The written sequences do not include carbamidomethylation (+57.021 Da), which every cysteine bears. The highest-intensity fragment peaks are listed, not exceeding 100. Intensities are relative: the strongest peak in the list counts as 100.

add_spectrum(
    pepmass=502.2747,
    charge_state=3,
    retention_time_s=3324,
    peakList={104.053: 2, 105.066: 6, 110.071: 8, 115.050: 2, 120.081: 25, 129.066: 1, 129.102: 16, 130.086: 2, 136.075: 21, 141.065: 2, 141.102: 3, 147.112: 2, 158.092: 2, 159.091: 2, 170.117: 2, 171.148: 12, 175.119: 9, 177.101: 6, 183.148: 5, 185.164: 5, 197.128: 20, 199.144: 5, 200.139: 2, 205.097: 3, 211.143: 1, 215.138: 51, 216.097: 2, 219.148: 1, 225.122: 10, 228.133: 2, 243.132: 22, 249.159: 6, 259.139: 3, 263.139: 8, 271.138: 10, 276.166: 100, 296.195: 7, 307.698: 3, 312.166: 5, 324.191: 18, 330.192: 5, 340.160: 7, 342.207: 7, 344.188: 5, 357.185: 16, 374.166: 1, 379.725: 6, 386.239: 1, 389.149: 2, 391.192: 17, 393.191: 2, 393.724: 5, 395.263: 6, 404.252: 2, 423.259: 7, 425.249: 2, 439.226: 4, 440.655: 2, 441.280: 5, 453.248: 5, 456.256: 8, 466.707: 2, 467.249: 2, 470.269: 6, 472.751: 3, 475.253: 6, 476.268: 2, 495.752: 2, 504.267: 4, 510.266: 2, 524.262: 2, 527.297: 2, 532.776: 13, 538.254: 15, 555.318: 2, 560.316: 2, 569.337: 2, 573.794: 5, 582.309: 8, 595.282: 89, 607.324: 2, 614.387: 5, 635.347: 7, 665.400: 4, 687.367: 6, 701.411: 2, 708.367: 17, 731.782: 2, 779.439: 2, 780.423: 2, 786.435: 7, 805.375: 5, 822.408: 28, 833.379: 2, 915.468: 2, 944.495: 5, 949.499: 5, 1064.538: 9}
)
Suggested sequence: ELVVK[+114.0429]NLGFDTR [high, 99%]
Explained intensity: 67%
Protein: ATP-dependent 6-phosphofructokinase, platelet type (Pfkp, Q9WUA3)
Location: 289-300
Taxon: Mus musculus
Neutral mass: 1503.802 Da
Annotated peaks: y1 = 175.119, y2 = 276.166, y3 = 391.192, y4 = 538.254, y5 = 595.282, y6 = 708.367, y7 = 822.408, y8 = 1064.538, y8++ = 532.776, y9++ = 582.309, b2 = 243.132, b3 = 342.207, y1-NH3 = 158.092, y2-NH3 = 259.139, y3-NH3 = 374.166, y7-NH3 = 805.375, y8-NH3++ = 524.262, y9-NH3++ = 573.794, b2-H2O = 225.122, b3-H2O = 324.191, b4-H2O = 423.259, b5-H2O = 665.400, b6-H2O = 779.439, b6-NH3 = 780.423, a2 = 215.138, int VV-CO = 171.148, int GF-CO = 177.101, int VV = 199.144, int NL-CO = 200.139, int GF = 205.097, int NL = 228.133, int K[+114.0429]N = 357.185, int VVK[+114.0429] = 441.280, int VK[+114.0429]N = 456.256, int K[+114.0429]NL = 470.269, int VK[+114.0429]NL = 569.337, immonium F = 120.081

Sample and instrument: The sample under study is from Mus musculus. Recorded for this sample: material: macrophages; treatment: interleukin-4; extract: K-ε-GG ubiquitin remnant peptide enrichment. The protease here was trypsin. The fragmentation method was HCD, and the measurements were made on Q Exactive.